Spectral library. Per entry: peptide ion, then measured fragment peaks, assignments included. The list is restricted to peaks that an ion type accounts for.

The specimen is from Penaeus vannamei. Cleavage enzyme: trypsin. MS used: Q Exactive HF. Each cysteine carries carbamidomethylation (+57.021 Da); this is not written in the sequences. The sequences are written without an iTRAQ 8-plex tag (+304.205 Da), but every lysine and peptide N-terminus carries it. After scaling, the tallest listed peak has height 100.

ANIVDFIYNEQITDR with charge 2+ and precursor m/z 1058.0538
• 136.0755 ... 15 (immonium Y)
• 158.0924 ... 7 (y1-NH3)
• 175.1187 ... 100 (y1)
• 376.2423 ... 98 (b1)
• 391.1938 ... 12 (y3)
• 462.2910 ... 12 (a2)
• 490.2858 ... 95 (b2)
• 504.2753 ... 6 (y4)
• 575.3771 ... 31 (a3)
• 603.3701 ... 56 (b3)
• 632.3340 ... 21 (y5)
• 702.4401 ... 23 (b4)
• 817.4655 ... 48 (b5)
• 875.4197 ... 10 (y7)
• 964.5344 ... 21 (b6)
• 1038.4850 ... 23 (y8)
• 1049.5447 ... 13 (parent-NH3 2+)
• 1077.6185 ... 15 (b7)
• 1151.5679 ... 13 (y9)
• 1298.6354 ... 46 (y10)
• 1413.6643 ... 26 (y11)
• 1512.7340 ... 28 (y12)
• 1625.8278 ... 9 (y13)
• 1739.8607 ... 14 (y14)
• 1740.8643 ... 20 (y14 iso1)
Est. probability: 0.99